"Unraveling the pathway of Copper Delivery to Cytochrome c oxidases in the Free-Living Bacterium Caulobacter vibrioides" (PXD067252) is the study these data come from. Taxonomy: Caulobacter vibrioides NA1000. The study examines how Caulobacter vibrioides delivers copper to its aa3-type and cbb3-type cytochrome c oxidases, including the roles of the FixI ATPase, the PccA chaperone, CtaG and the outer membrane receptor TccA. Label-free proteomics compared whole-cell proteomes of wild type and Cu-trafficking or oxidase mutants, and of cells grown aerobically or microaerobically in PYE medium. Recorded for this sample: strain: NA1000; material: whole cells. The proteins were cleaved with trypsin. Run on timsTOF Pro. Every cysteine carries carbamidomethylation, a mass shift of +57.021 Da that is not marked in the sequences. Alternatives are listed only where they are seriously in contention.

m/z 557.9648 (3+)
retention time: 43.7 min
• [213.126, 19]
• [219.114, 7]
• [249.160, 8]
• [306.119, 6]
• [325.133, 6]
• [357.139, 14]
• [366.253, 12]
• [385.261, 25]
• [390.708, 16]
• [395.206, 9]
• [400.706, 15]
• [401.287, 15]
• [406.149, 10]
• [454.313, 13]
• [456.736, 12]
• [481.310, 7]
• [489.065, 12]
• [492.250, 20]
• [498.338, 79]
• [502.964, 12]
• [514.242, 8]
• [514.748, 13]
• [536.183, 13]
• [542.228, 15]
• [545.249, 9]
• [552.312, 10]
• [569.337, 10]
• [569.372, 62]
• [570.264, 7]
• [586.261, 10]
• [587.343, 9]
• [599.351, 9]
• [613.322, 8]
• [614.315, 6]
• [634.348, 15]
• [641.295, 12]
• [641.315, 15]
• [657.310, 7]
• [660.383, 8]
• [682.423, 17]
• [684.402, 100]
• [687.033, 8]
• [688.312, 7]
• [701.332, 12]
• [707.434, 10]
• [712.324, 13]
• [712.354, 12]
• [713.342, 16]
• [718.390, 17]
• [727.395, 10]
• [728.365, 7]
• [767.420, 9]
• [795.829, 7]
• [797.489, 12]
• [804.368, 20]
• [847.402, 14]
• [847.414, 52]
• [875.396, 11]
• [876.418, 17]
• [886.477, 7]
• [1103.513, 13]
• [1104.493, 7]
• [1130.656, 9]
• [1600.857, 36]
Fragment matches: [(385.261, "y3"), (498.338, "y4"), (569.372, "y5"), (684.402, "y6"), (797.489, "y7"), (1130.656, "y10"), (727.395, "y13 2+"), (1600.857, "y14"), (219.114, "b2"), (542.228, "b5"), (641.295, "b6"), (712.354, "b7"), (875.396, "b8"), (1103.513, "b10"), (481.310, "y4-NH3"), (718.390, "y13-H2O 2+"), (514.242, "a5"), (847.414, "a8"), (454.313, "int ALLR")]
ID: AFADHVAYLDALLRP (prob. 99%)
Modifications: none; Elemental formula: C78H118N20O21; Monoisotopic mass: 1670.8780 Da; Mass error: -3.3 ppm; Backbone bonds with an ion: 10 of 14; Species: Caulobacter vibrioides; Neutral mass: 1670.873 Da; Residues the ladder does not order: A3-H5, L13-P15